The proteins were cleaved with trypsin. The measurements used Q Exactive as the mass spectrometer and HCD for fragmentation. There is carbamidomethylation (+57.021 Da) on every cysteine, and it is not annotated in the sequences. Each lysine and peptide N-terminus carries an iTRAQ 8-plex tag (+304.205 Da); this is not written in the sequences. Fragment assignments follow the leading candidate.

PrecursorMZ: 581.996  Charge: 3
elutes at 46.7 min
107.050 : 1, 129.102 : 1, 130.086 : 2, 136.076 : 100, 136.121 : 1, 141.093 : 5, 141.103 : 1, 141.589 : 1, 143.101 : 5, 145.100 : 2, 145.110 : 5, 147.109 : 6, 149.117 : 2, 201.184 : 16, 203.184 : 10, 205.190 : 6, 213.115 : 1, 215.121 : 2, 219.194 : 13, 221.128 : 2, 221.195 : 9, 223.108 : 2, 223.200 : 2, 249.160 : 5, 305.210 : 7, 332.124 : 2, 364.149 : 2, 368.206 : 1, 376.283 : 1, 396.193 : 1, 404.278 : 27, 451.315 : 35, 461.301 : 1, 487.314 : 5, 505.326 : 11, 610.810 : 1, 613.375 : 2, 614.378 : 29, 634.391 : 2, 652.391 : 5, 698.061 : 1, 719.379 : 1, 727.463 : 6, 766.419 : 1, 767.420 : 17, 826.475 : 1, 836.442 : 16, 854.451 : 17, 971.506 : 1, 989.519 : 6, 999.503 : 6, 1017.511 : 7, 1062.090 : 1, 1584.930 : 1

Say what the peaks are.
136.076 (imm(Y)) | 305.210 (cleaved tag) | 364.149 (internal TFD) | 376.283 (a1) | 404.278 (b1) | 451.315 (y1) | 487.314 (b2-H2O) | 505.326 (b2) | 614.378 (y2) | 652.391 (b3) | 727.463 (y3) | 767.420 (b4) | 836.442 (b5-H2O) | 854.451 (b5) | 989.519 (a6) | 999.503 (b6-H2O) | 1017.511 (b6)

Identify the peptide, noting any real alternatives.
VTFDSYLYK, probability 99%